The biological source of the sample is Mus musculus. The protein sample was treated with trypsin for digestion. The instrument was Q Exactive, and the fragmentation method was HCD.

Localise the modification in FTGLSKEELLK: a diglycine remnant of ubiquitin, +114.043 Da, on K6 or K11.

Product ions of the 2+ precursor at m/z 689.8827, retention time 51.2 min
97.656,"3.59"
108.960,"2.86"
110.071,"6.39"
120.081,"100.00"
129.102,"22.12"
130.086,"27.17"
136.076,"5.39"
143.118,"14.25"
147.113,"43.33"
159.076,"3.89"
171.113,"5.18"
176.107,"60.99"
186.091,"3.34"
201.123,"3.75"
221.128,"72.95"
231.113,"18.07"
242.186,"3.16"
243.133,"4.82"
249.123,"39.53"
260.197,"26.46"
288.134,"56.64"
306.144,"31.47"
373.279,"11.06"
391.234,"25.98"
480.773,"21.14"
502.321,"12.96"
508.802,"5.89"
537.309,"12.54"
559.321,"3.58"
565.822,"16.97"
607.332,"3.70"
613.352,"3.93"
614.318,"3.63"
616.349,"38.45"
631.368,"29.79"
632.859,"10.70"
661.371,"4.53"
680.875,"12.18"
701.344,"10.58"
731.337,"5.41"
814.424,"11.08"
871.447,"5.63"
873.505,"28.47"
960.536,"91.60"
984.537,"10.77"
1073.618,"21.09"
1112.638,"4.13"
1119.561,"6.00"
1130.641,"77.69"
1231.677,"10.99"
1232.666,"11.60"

K6 accounts for y1 at 147.113, y2 at 260.197 and y5 at 631.368, which K11 cannot do. Result: site K6, FTGLSK[+114.0429]EELLK.

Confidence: firm
Marked peaks: 120.081 = immonium F, 129.102 = y1-H2O, 130.086 = y1-NH3, 143.118 = int. GL-CO, 147.113 = y1, 159.076 = int. TG, 171.113 = int. GL, 201.123 = int. LS, 221.128 = a2, 231.113 = b2-H2O, 242.186 = y2-H2O, 243.133 = int. EL, 249.123 = b2, 260.197 = y2, 288.134 = b3-H2O, 306.144 = b3, 373.279 = y3, 480.773 = y7++, 502.321 = y4, 537.309 = y8++, 565.822 = y9++, 613.352 = y5-H2O, 614.318 = int. K[+114.0429]EEL, 616.349 = y10++, 631.368 = y5, 680.875 = precursor-H2O++, 873.505 = y6, 960.536 = y7, 1073.618 = y8, 1112.638 = y9-H2O, 1119.561 = b9, 1130.641 = y9, 1231.677 = y10, 1232.666 = b10